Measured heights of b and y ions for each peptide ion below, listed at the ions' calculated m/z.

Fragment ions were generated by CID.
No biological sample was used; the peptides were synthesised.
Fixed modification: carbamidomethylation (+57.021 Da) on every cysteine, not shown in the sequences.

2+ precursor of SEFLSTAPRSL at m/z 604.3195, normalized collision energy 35
<pre>
217.082 <9%> = b2
219.134 <2%> = y2
364.150 <37%> = b3
375.235 <2%> = y3
472.288 <100%> = y4
477.234 <36%> = b4
496.282 <30%> = y9(2+)
538.772 <15%> = b10(2+)
543.325 <68%> = y5
564.266 <30%> = b5
644.373 <63%> = y6
665.314 <27%> = b6
731.405 <71%> = y7
736.351 <39%> = b7
833.404 <2%> = b8
844.489 <18%> = y8
989.505 <3%> = b9
991.557 <10%> = y9
1076.537 <2%> = b10
</pre>

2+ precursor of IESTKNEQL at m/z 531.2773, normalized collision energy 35
<pre>
243.134 <53%> = b2
260.160 <3%> = y2
330.166 <5%> = b3
337.179 <1%> = b6(2+)
389.203 <1%> = y3
401.701 <1%> = b7(2+)
410.214 <6%> = y7(2+)
431.214 <2%> = b4
465.730 <55%> = b8(2+)
474.735 <6%> = y8(2+)
503.246 <4%> = y4
559.309 <3%> = b5
631.341 <5%> = y5
673.352 <1%> = b6
732.389 <7%> = y6
802.394 <17%> = b7
819.421 <100%> = y7
930.453 <6%> = b8
948.463 <6%> = y8
</pre>

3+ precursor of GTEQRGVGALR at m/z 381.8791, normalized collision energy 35
<pre>
159.076 <12%> = b2
175.119 <1%> = y1
180.124 <1%> = y3(2+)
208.634 <3%> = y4(2+)
258.169 <2%> = y5(2+)
286.643 <4%> = b5(2+)
286.679 <4%> = y6(2+)
288.119 <5%> = b3
288.203 <5%> = y2
315.154 <1%> = b6(2+)
359.240 <4%> = y3
364.688 <36%> = b7(2+)
364.730 <36%> = y7(2+)
393.199 <1%> = b8(2+)
416.178 <68%> = b4
416.262 <68%> = y4
428.717 <30%> = b9(2+)
428.759 <30%> = y8(2+)
485.259 <2%> = b10(2+)
493.281 <100%> = y9(2+)
515.330 <2%> = y5
543.804 <1%> = y10(2+)
572.279 <5%> = b5
572.352 <5%> = y6
629.300 <1%> = b6
728.369 <1%> = b7
728.453 <1%> = y7
785.390 <1%> = b8
</pre>

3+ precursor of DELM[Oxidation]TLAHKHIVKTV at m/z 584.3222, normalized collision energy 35
<pre>
174.118 <1%> = y3(2+)
219.134 <6%> = y2
245.077 <29%> = b2
280.194 <1%> = y5(2+)
347.229 <4%> = y3
348.724 <22%> = y6(2+)
358.161 <9%> = b3
412.771 <5%> = y7(2+)
446.297 <8%> = y4
464.216 <4%> = b8(2+)
481.301 <13%> = y8(2+)
505.196 <5%> = b4
516.819 <24%> = y9(2+)
528.263 <6%> = b9(2+)
559.381 <9%> = y5
573.361 <15%> = y10(2+)
596.793 <2%> = b10(2+)
606.244 <4%> = b5
623.885 <23%> = y11(2+)
653.335 <14%> = b11(2+)
696.440 <14%> = y6
697.403 <64%> = y12(2+)
702.869 <23%> = b12(2+)
719.328 <3%> = b6
753.945 <80%> = y13(2+)
766.916 <100%> = b13(2+)
790.365 <3%> = b7
817.440 <30%> = b14(2+)
818.466 <18%> = y14(2+)
824.535 <4%> = y7
927.424 <3%> = b8
961.594 <1%> = y8
1032.631 <1%> = y9
1055.519 <7%> = b9
1145.715 <1%> = y10
1246.763 <1%> = y11
1305.662 <1%> = b11
1404.730 <1%> = b12
</pre>

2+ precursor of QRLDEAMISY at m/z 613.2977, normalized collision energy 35
<pre>
182.081 <7%> = y1
269.113 <63%> = y2
285.167 <2%> = b2
321.664 <1%> = b5(2+)
357.182 <1%> = b6(2+)
382.197 <12%> = y3
398.251 <1%> = b3
422.703 <8%> = b7(2+)
479.245 <33%> = b8(2+)
522.761 <90%> = b9(2+)
549.268 <1%> = y9(2+)
584.275 <3%> = y5
642.321 <5%> = b5
713.317 <12%> = y6
713.358 <12%> = b6
828.344 <2%> = y7
844.398 <46%> = b7
941.428 <4%> = y8
957.482 <100%> = b8
1044.514 <14%> = b9
1097.530 <1%> = y9
</pre>

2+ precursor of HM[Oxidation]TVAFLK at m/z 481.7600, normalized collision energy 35
<pre>
147.113 <16%> = y1
243.112 <1%> = b4(2+)
260.197 <21%> = y2
278.631 <1%> = b5(2+)
285.102 <29%> = b2
289.189 <1%> = y5(2+)
352.165 <2%> = b6(2+)
386.149 <4%> = b3
407.265 <10%> = y3
413.231 <4%> = y7(2+)
478.302 <1%> = y4
485.218 <1%> = b4
556.255 <15%> = b5
577.371 <8%> = y5
678.419 <100%> = y6
703.323 <47%> = b6
816.407 <58%> = b7
825.454 <81%> = y7
</pre>

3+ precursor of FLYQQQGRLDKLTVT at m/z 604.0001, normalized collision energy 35
<pre>
219.134 <1%> = y2
261.160 <11%> = b2
281.184 <1%> = y5(2+)
320.182 <1%> = y3
395.239 <1%> = y7(2+)
424.223 <3%> = b3
433.266 <1%> = y4
473.290 <2%> = y8(2+)
501.801 <6%> = y9(2+)
511.264 <3%> = b8(2+)
552.282 <3%> = b4
561.361 <3%> = y5
565.830 <4%> = y10(2+)
567.806 <1%> = b9(2+)
625.320 <1%> = b10(2+)
629.859 <10%> = y11(2+)
676.388 <2%> = y6
680.340 <2%> = b5
689.367 <1%> = b11(2+)
693.889 <15%> = y12(2+)
745.909 <2%> = b12(2+)
775.420 <100%> = y13(2+)
789.472 <2%> = y7
796.433 <7%> = b13(2+)
808.399 <1%> = b6
831.962 <12%> = y14(2+)
845.967 <29%> = b14(2+)
865.420 <1%> = b7
945.573 <1%> = y8
1002.594 <1%> = y9
1021.521 <1%> = b8
1130.653 <1%> = y10
1134.605 <1%> = b9
1249.632 <1%> = b10
1258.711 <1%> = y11
1377.727 <1%> = b11
1490.811 <1%> = b12
</pre>

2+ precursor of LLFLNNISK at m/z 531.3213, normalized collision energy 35
<pre>
227.175 <22%> = b2
231.140 <1%> = y4(2+)
234.145 <4%> = y2
288.161 <1%> = y5(2+)
347.229 <1%> = y3
374.244 <8%> = b3
418.237 <21%> = y7(2+)
461.272 <3%> = y4
474.779 <2%> = y8(2+)
487.328 <5%> = b4
575.315 <14%> = y5
601.371 <2%> = b5
688.399 <18%> = y6
715.414 <1%> = b6
828.498 <3%> = b7
835.467 <100%> = y7
915.530 <2%> = b8
948.551 <2%> = y8
</pre>

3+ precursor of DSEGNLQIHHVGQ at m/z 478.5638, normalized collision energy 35
<pre>
147.076 <7%> = y1
203.066 <9%> = b2
204.098 <3%> = y2
289.146 <1%> = y5(2+)
303.166 <2%> = y3
332.109 <4%> = b3
345.688 <3%> = y6(2+)
389.130 <2%> = b4
409.717 <7%> = y7(2+)
440.225 <22%> = y4
497.733 <2%> = b9(2+)
503.173 <2%> = b5
523.281 <7%> = y9(2+)
551.791 <100%> = y10(2+)
566.263 <5%> = b10(2+)
577.284 <6%> = y5
615.797 <4%> = b11(2+)
616.257 <59%> = b6
616.313 <59%> = y11(2+)
644.307 <29%> = b12(2+)
659.829 <20%> = y12(2+)
690.368 <5%> = y6
744.316 <1%> = b7
818.427 <1%> = y7
857.400 <1%> = b8
931.511 <1%> = y8
994.459 <1%> = b9
</pre>

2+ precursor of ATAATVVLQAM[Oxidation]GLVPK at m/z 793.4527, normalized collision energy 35
<pre>
244.129 <31%> = b3
244.166 <31%> = y2
315.166 <1%> = b4
343.234 <28%> = y3
416.214 <1%> = b5
430.239 <2%> = y8(2+)
456.318 <2%> = y4
513.340 <10%> = y5
515.282 <4%> = b6
536.315 <1%> = y10(2+)
585.849 <1%> = y11(2+)
614.351 <4%> = b7
636.373 <3%> = y12(2+)
660.375 <8%> = y6
707.410 <2%> = y14(2+)
727.435 <3%> = b8
731.412 <9%> = y7
757.934 <3%> = y15(2+)
855.493 <4%> = b9
859.471 <12%> = y8
926.531 <4%> = b10
972.555 <10%> = y9
1071.623 <12%> = y10
1073.566 <8%> = b11
1130.587 <3%> = b12
1170.692 <2%> = y11
1243.672 <33%> = b13
1271.739 <1%> = y12
1342.740 <100%> = b14
1342.776 <100%> = y13
1439.793 <2%> = b15
</pre>

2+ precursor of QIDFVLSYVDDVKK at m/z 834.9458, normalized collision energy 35
<pre>
242.150 <1%> = b2
275.208 <7%> = y2
357.177 <7%> = b3
374.276 <12%> = y3
433.735 <2%> = y7(2+)
477.251 <1%> = y8(2+)
489.303 <24%> = y4
504.245 <6%> = b4
533.793 <5%> = y9(2+)
583.327 <2%> = y10(2+)
603.314 <16%> = b5
604.330 <21%> = y5
656.861 <16%> = y11(2+)
703.398 <23%> = y6
714.374 <21%> = y12(2+)
716.398 <7%> = b6
761.893 <6%> = b13(2+)
770.917 <16%> = y13(2+)
803.430 <29%> = b7
866.462 <33%> = y7
953.494 <85%> = y8
966.493 <6%> = b8
1065.562 <6%> = b9
1066.578 <100%> = y9
1165.646 <28%> = y10
1180.589 <6%> = b10
1295.615 <7%> = b11
1312.715 <17%> = y11
1394.684 <6%> = b12
1427.742 <32%> = y12
1522.779 <3%> = b13
1540.826 <1%> = y13
</pre>

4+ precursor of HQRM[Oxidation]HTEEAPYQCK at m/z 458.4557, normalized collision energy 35
<pre>
147.113 <1%> = y1
211.617 <1%> = b3(2+)
218.105 <1%> = y3(2+)
236.112 <1%> = b5(3+)
266.125 <1%> = b2
285.134 <1%> = b4(2+)
299.636 <1%> = y4(2+)
307.143 <1%> = y2
312.808 <1%> = b7(3+)
348.163 <73%> = y5(2+)
353.664 <1%> = b5(2+)
355.823 <5%> = b8(3+)
379.502 <54%> = b9(3+)
383.681 <2%> = y6(2+)
404.188 <1%> = b6(2+)
411.853 <8%> = b10(3+)
421.521 <1%> = y10(3+)
422.226 <1%> = b3
435.202 <7%> = y3
448.203 <1%> = y7(2+)
466.207 <1%> = b11(3+)
468.709 <2%> = b7(2+)
470.532 <1%> = y11(3+)
508.893 <2%> = b12(3+)
512.724 <1%> = y8(2+)
522.566 <1%> = y12(3+)
533.230 <9%> = b8(2+)
562.237 <1%> = b13(3+)
563.248 <1%> = y9(2+)
565.252 <1%> = y13(3+)
568.749 <100%> = b9(2+)
569.261 <100%> = b4
598.265 <6%> = y4
617.275 <3%> = b10(2+)
631.777 <1%> = y10(2+)
695.318 <18%> = y5
698.807 <1%> = b11(2+)
705.295 <1%> = y11(2+)
706.320 <1%> = b5
762.836 <1%> = b12(2+)
766.355 <1%> = y6
783.345 <1%> = y12(2+)
807.368 <1%> = b6
895.398 <1%> = y7
1024.440 <1%> = y8
1136.490 <1%> = b9
</pre>